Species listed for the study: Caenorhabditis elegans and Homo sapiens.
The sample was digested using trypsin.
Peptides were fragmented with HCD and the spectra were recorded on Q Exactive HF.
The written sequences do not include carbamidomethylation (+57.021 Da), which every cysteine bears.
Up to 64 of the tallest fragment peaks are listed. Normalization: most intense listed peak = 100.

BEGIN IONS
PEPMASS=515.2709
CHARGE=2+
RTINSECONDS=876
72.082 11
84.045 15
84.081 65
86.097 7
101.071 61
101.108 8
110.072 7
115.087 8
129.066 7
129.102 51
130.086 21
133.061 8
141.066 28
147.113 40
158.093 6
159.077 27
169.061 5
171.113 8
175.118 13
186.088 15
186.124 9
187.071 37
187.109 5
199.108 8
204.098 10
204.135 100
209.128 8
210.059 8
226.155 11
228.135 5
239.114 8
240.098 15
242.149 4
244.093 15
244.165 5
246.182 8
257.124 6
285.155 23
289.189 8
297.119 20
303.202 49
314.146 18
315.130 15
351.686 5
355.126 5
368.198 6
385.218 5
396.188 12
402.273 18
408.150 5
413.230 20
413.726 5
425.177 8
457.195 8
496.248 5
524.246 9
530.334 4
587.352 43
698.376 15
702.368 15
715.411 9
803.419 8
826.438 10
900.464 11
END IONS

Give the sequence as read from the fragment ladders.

In neutral form, the 2+ precursor at m/z 515.2709 has a mass of 1028.527 Da.

With water plus a proton (19.018) as the starting point, the y ladder from the C-terminus reads:
y1 147.113: +128.095 = K
y2 204.135: +57.022 = G
y3 303.202: +99.067 = V
y4 402.273: +99.071 = V
y5 530.334: +128.061 = Q
y6 587.352: +57.018 = G
y7 715.411: +128.059 = Q
The gap from the last y ion to the whole peptide (MH+) is 314.12, which corresponds to perhaps Q + W (order unknown)

b series, N-terminal residue first, counted from a proton (1.007):
b(n) 187.071: +186.064 = perhaps W, or A + D, or E + G (order unknown)
b(n) 315.130: +128.059 = Q

Result: (186.064 Da)QQGQVVGK, incomplete where a mass is shown.

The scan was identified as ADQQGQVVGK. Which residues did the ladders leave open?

186.064 Da is AD, whose residues add up to 186.064.
Total: 1028.525 Da calculated, 1028.527 Da from the precursor.

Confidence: secure, 99%
What each peak is: {"immonium V": 72.082, "immonium Q-NH3": 84.045, "immonium K-NH3": 84.081, "immonium Q": 101.071, "immonium K": 101.108, "y1-H2O": 129.102, "y1-NH3": 130.086, "y1": 147.113, "internal QG-CO": 158.093, "a2": 159.077, "b2-H2O": 169.061, "internal QG": 186.088, "y2-H2O": 186.124, "b2": 187.071, "y2-NH3": 187.109, "y2": 204.135, "internal QV": 228.135, "internal DQ": 244.093, "internal QQ": 257.124, "internal GQV": 285.155, "b3-H2O": 297.119, "y3": 303.202, "internal QQG": 314.146, "b3": 315.130, "y4": 402.273, "y8-NH3++": 413.726, "b4-H2O": 425.177, "y5": 530.334, "y6": 587.352, "y7": 715.411, "y8-NH3": 826.438}